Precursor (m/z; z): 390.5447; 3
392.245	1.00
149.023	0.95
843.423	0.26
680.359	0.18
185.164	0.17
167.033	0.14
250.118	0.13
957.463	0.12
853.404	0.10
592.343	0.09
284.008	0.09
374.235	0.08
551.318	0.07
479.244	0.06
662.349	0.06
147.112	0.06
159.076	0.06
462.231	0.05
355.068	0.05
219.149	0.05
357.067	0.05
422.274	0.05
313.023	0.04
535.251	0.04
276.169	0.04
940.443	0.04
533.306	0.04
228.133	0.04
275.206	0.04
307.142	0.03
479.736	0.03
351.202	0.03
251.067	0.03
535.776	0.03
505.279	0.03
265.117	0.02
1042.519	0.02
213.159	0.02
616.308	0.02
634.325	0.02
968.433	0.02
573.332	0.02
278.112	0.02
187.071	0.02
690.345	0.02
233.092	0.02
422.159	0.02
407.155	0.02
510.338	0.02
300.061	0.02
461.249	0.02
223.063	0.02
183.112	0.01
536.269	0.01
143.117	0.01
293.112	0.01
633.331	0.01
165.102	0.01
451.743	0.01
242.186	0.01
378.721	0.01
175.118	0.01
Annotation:
- y1, 147.112
- a2, 185.164
- b2, 213.159
- y2, 275.206
- int NYE, 407.155
- y3, 422.274
- y4-H2O, 533.306
- y8²⁺, 535.776
- y4, 551.318
- y5-H2O, 662.349
- y5, 680.359
- y6, 843.423
- y7-NH3, 940.443
- y7, 957.463
Rank 1: VINYEEFKK
Match probability: 0.99
Chemical formula: C55H84N12O16
Monoisotopic mass: 1168.6128 Da
Matched intensity: 24%
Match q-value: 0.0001
From protein: Tubulin polymerization-promoting protein family member 3 (TPPP3, Q9BW30)
Protein positions: 69-77
Organism: Homo sapiens
Precursor neutral mass: 1168.612 Da
Stretches of unproven order: none

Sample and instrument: organism=Homo sapiens. Experimental condition: material: kidney glomeruli (laser-microdissected, FFPE biopsy); clinical group: control (time zero kidney transplant). Enzyme used for proteolysis: trypsin. Spectra from Q Exactive.